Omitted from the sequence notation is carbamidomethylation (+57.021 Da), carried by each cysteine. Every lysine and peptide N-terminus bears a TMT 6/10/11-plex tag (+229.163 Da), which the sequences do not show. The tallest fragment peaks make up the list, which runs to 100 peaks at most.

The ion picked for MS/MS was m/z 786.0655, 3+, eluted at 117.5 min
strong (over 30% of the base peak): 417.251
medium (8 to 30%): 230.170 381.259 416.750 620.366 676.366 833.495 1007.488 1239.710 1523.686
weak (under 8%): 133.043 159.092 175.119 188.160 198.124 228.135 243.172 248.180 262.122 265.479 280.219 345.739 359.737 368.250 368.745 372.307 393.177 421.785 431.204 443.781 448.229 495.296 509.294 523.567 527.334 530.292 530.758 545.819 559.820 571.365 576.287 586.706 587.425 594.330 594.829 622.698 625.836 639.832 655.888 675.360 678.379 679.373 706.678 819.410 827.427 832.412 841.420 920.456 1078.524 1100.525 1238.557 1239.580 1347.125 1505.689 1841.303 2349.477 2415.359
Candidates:
- KMDPSTCASTGSVQWSR	99%
Modifications: only the fixed ones
Protein match: Disintegrin and metalloproteinase domain-containing protein 10 (ADAM10, O14672)
Residues: 601-617
Neutral mass: 2355.175 Da
Marked peaks: 175.119 y1; 448.229 y3; 576.287 y4; 675.360 y5; 819.410 y7; 920.456 y8; 1007.488 y9; 1078.524 y10; 1238.557 y11; 1523.686 y14; 587.425 b1; 359.737 b2(2+); 833.495 b3; 417.251 b3(2+); 509.294 b5(2+); 559.820 b6(2+); 639.832 b7(2+); 841.420 b12(2+); 431.204 y3-NH3; 530.758 y10-H2O(2+); 1505.689 y14-H2O; 832.412 b12-H2O(2+); 228.135 internal VQ; 133.043 immonium C(cam); 159.092 immonium W; 230.170 cleaved tag

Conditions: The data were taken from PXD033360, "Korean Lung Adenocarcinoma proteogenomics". The sample is from Homo sapiens. Experimental condition: material: lung tissue; clinical group: never-smoker lung adenocarcinoma without EGFR or ALK alteration; extract: tryptic peptides, high-pH reversed-phase fraction, global proteome; fraction: 9. The sample was digested using trypsin. Acquisition details: instrument Q Exactive, fragmentation HCD.